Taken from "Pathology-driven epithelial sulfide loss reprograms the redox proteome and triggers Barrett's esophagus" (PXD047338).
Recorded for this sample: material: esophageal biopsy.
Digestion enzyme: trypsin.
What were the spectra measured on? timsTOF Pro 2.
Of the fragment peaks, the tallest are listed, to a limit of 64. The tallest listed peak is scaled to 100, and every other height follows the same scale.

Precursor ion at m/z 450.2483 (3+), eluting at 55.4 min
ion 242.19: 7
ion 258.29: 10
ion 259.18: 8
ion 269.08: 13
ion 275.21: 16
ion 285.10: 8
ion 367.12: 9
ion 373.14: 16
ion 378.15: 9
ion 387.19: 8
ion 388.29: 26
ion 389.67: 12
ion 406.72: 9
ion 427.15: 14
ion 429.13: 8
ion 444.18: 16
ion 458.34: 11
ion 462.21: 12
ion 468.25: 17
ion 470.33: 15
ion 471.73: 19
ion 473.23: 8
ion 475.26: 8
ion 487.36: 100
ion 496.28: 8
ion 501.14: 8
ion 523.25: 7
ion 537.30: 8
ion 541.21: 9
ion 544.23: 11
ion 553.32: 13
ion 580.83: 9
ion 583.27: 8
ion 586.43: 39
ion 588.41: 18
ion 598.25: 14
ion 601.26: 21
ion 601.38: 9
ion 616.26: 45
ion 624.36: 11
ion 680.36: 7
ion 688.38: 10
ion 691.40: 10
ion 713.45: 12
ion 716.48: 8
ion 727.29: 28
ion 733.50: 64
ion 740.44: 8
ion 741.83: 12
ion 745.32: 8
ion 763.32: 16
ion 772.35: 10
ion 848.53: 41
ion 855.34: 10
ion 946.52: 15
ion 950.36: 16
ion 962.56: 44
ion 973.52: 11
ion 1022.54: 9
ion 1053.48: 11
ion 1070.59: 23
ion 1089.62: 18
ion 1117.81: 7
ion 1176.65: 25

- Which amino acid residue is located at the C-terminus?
  K, lysine.

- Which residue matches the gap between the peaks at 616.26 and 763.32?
  Observed difference: 147.06. Matching residue: phenylalanine (F). Residue mass: 147.07.

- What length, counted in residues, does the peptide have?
  Peptide length = 12 residues.

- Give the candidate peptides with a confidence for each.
  TAAE[+14.0157]NDFVVLKK
Estimated probability: 90%

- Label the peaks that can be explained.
  LK internal (242.19), y2 (275.21), E[+14.0157]ND internal (373.14), b4 (387.19), y3 (388.29), y4-NH3 (470.33), y4 (487.36), y9(2+) (553.32), y5 (586.43), b6-H2O (598.25), b6 (616.26), y11(2+) (624.36), y6-NH3 (716.48), y6 (733.50), b7-H2O (745.32), b7 (763.32), y7 (848.53), y8 (962.56), y10 (1176.65)